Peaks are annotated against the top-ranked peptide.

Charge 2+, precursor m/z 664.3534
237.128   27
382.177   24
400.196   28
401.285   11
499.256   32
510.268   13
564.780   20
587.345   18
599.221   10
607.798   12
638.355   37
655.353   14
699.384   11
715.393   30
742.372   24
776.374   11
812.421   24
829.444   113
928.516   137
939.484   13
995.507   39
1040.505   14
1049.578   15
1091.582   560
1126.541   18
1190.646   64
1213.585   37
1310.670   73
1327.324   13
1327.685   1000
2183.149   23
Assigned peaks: 401.285 = y3, 587.345 = y5, 715.393 = y6, 829.444 = y7, 928.516 = y8, 1091.582 = y9, 1190.646 = y10, 237.128 = b2, 400.196 = b3, 499.256 = b4, 1040.505 = b9, 812.421 = y7-NH3, 382.177 = b3-H2O, 655.353 = prec-H2O++, 1327.685 = prec
Interpretation: HVYVNQGEILR
Match confidence: confident
Mods: none
Bonds covered: 8 of 10
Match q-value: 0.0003
Protein's organism: Homo sapiens
Order not fixed by the main ion series: G7-E8, L10-R11

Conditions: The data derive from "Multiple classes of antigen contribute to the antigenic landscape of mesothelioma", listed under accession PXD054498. Sample: Homo sapiens. Recorded for this sample: material: pleural effusion cells; clinical group: epithelioid malignant pleural mesothelioma; extract: HLA class I peptides (W6/32 immunoprecipitation). A protease was not used on the sample before the peptides were measured. Which instrument? Bruker Daltonics timsTOF series.